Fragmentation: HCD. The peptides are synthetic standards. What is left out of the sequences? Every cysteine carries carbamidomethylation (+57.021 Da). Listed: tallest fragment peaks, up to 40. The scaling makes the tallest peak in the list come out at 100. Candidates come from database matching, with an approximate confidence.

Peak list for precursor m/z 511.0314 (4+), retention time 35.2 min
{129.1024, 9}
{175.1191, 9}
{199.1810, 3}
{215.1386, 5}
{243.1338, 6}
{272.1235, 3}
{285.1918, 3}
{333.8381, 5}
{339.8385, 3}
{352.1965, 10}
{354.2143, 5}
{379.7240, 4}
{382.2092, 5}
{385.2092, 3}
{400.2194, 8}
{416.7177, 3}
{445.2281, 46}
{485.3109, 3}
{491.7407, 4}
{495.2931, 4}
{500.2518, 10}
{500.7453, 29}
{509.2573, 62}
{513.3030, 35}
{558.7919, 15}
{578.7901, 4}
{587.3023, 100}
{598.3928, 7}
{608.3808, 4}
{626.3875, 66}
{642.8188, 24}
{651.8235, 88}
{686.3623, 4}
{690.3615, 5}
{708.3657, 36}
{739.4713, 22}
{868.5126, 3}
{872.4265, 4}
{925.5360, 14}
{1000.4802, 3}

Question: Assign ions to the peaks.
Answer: y1 +R 175.1191 | y6^2 352.1965 | y7^2 +E 416.7177 | y8^2 +G 445.2281 | y9^2 +Q 509.2573 | y9^3 339.8385 | y10^2 +V 558.7919 | y11^2 +G 587.3023 | y12^2 +E 651.8235 | y13^2 +L 708.3657 | b3 +KGV 285.1918 | b4 +D 400.2194 | b5 +L 513.3030 | b6 +L 626.3875 | b7 +L 739.4713 | b8 +E 868.5126 | b9 +G 925.5360 | y6-17 686.3623 | y8-17 872.4265 | y9-17 1000.4802 | y9-18^2 500.2518 | y9-17^2 500.7453 | y11-17^2 578.7901 | y12-18^2 642.8188 | b4-18 382.2092 | b5-18 495.2931 | b6-18 608.3808 | a5 485.3109 | a6 598.3928 | int. LE-28 215.1386 | int. LE 243.1338 | int. GVD 272.1235 | int. GVDL 385.2092

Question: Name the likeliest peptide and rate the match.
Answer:
- KGVDLLLEGVQGESSPTRR, 99%

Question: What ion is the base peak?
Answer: m/z 587.3023 represents y11^2, namely the last 11 residues (GVQGESSPTRR), charge 2+.

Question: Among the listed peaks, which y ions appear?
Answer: y1, y6, y7, y8, y9, y10, y11, y12 and y13.